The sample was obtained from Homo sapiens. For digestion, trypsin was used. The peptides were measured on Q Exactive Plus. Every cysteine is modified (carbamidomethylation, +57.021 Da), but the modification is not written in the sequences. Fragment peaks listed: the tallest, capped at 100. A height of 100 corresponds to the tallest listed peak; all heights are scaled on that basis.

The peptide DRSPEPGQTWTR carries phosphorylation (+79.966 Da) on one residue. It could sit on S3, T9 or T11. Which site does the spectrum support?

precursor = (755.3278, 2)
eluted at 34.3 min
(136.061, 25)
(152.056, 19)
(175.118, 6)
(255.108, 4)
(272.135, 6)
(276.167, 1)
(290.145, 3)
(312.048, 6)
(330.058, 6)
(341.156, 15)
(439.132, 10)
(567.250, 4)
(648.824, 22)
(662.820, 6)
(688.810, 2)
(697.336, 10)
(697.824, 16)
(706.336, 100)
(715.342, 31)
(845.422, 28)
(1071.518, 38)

The modified site is S3, giving DRS(ph)PEPGQTWTR. It is S3, and not T9, that fits b3 at 439.132, y7 at 845.422 and y9 at 1071.518. For b3 at 439.132, y7 at 845.422 and y9 at 1071.518, S3 gives a match and placement on T11 gives none.

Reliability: 0.99
Peak assignments: 175.12 (y1 +R); 276.17 (y2 +T); 845.42 (y7); 1071.52 (y9 +PE); 272.14 (b2 +DR); 439.13 (b3 +S(ph)); 648.82 (y11-H3PO4²⁺); 688.81 (y11-H2O²⁺); 255.11 (b2-NH3); 341.16 (b3-H3PO4); 567.25 (b5-H3PO4); 706.34 (precursor-H3PO4²⁺)